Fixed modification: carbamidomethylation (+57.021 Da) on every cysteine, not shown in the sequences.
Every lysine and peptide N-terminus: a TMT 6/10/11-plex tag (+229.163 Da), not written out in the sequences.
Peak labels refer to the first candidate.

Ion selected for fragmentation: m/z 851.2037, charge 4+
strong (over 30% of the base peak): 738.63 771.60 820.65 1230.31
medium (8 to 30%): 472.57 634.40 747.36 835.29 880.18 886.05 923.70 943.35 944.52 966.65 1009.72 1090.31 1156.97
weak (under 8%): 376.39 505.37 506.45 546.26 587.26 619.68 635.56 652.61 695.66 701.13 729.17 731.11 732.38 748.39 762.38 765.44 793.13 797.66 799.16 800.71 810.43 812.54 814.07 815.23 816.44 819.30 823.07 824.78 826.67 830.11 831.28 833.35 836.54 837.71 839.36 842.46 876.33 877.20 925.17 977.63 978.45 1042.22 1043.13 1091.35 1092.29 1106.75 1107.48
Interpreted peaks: 505.37 y2 | 634.40 y3 | 747.36 y4 | 943.35 y6 | 472.57 y6++ | 1090.31 y7 | 738.63 b14+++ | 771.60 b15+++ | 1230.31 b16++ | 820.65 b16+++ | 923.70 b19+++ | 966.65 b20+++ | 886.05 b18+++ or y13++ | 506.45 y2 isotope | 635.56 y3 isotope | 748.39 y4 isotope | 944.52 y6 isotope | 1091.35 y7 isotope
Match: EKVWAHYEEQPVEEVM[+15.9949]PVLEEK (99%)
Modified residues: oxidation on M16
Monoisotopic mass: 3400.7833 Da
Explained intensity: 65%
Backbone bonds with an ion: 6 of 21
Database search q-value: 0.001
Protein: Staphylococcal nuclease domain-containing protein 1 (SND1, Q7KZF4)

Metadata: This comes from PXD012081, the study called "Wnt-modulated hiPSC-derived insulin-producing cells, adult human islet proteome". Derived from Homo sapiens. The sample: run type: fraction series; material: hiPSC-derived pancreatic endocrine cells and adult pancreatic islets (mixed in TMT pool); extract: basic pH reversed-phase peptide fraction. The digest was prepared with trypsin. The mass spectrometer used was Orbitrap Fusion, with CID as the fragmentation method. Fragment tolerance: 0.5 m/z.